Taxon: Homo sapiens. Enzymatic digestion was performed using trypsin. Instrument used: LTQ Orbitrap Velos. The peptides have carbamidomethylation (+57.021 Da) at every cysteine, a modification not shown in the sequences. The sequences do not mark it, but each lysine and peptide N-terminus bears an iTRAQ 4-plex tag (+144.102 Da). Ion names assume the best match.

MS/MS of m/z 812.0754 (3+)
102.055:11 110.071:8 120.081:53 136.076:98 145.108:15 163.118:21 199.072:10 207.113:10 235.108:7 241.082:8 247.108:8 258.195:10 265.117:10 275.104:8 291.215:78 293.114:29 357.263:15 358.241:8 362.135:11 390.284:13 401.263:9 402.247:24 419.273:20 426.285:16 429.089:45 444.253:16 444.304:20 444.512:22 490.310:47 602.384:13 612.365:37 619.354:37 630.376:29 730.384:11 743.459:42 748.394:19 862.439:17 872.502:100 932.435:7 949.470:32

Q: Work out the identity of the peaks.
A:
291.215	y1
419.273	y2
490.310	y3
619.354	y4
748.394	y5
862.439	y6
949.470	y7
258.195	b1
357.263	b2
630.376	b4
743.459	b5
872.502	b6
401.263	y2-H2O
402.247	y2-NH3
730.384	y5-H2O
932.435	y7-NH3
426.285	b3-H2O
612.365	b4-H2O
207.113	internal-SF-CO
235.108	internal-SF
265.117	internal-EY-CO
275.104	internal-EY-H2O
293.114	internal-EY
102.055	E immonium
120.081	F immonium
136.076	Y immonium
145.108	whole tag

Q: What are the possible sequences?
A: IVSWLEYESSFSNEEAQK
Confidence in the match: near certain, 99%